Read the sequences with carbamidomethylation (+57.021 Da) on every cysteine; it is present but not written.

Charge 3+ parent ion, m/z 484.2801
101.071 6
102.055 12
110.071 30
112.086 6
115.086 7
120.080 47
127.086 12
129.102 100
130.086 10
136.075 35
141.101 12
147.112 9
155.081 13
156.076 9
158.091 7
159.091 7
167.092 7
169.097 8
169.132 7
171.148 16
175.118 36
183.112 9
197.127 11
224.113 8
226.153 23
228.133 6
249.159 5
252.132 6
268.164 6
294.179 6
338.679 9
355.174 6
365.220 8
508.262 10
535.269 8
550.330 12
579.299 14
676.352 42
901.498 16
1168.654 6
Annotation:
175.118	y1 +R
508.262	y3 +WF
579.299	y4 +A
676.352	y5 +P
338.679	y5 2+
901.498	y7 +PK
1168.654	y10 +PVA
550.330	b6
158.091	y1-NH3
169.097	b2-NH3
252.132	int(GPP)
268.164	int(PVA)
294.179	int(PPV)
355.174	int(PAW)
112.086	imm. R-NH3
120.080	imm. F
159.091	imm. W
Assignment: KGPPVAPKPAWFR
Posterior probability: 0.99
Could also be: none
Modifications: none
Molecular formula: C71H107N19O14
Source protein: Pro-interleukin-16 (IL16, Q14005)
Species: Homo sapiens
Observed mass: 1449.818 Da

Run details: organism=Homo sapiens. Cryosections lysed in urea/ammonium bicarbonate, reduced, alkylated, trypsin digested; SCX microspin fractionation with KCl step elution (0–500 mM), C18 desalting; nano-LC C18 50 cm 3 h gradient, Q Exactive top10 DDA HCD. Recorded for this sample: material: lymph node metastasis tissue; clinical group: metastatic melanoma; extract: tryptic peptides, SCX fractionated; method: nano-LC C18, Q Exactive top10 DDA; fraction: SCX fraction 500 mM KCl. Proteolytic enzyme: trypsin. The data were collected using HCD fragmentation.